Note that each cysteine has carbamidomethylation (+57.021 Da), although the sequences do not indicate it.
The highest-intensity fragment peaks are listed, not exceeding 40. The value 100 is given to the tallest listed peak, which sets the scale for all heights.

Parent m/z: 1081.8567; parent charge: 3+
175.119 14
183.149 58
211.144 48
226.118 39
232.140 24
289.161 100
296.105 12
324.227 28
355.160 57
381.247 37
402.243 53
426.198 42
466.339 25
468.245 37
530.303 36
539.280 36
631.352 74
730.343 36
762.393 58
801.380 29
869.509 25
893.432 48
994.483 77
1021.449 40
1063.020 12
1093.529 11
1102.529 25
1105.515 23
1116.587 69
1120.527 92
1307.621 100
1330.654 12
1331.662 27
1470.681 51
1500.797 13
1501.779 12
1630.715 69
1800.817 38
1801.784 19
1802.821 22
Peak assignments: 175.12: y1 +R, 232.14: y2 +G, 289.16: y3 +G, 402.24: y4 +L, 530.30: y5 +Q, 631.35: y6 +T, 762.39: y7 +M, 893.43: y8 +M, 994.48: y9 +T, 1307.62: y12 +GQQ, 1470.68: y13 +Y, 1630.72: y14 +C, 1800.82: y16 +GI, 426.20: b4, 539.28: b5 +I, 801.38: b7 +FD, 1120.53: b10 +YGV, 1330.65: b12 +PI, 1105.52: y10-NH3, 1102.53: b10-H2O, 183.15: PI-CO internal, 211.14: PI internal, 226.12: PQ internal, 324.23: PIL internal, 355.16: PQE internal, 381.25: PILG internal, 468.25: PQEI internal, 730.34: PQEIFD internal
Proposed peptide: APQEIFDYGVPILGICYGQQTMMTQLGGR - 0.99
Elemental formula: C143H223N37O43S3 | Theoretical neutral mass: 3242.5563 Da | Mass error: -2.5 ppm | Matched intensity: 82% | Bond coverage: 18 of 28 | Source protein: GMP synthase [glutamine-hydrolyzing] (guaA, Q5LRL6) | Protein positions: 71-99 | Order taken from the database: A1-E4, F6-D7, Y8-V10, P11-I12, G14-I15, G18-Q20

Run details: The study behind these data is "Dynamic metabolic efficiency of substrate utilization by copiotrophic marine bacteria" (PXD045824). The study covers Alteromonas macleodii and Ruegeria pomeroyi DSS-3. The sample: strain: DSS-3; material: cells; medium: acetate. Digestion: trypsin. The instrument in this experiment was Orbitrap Fusion.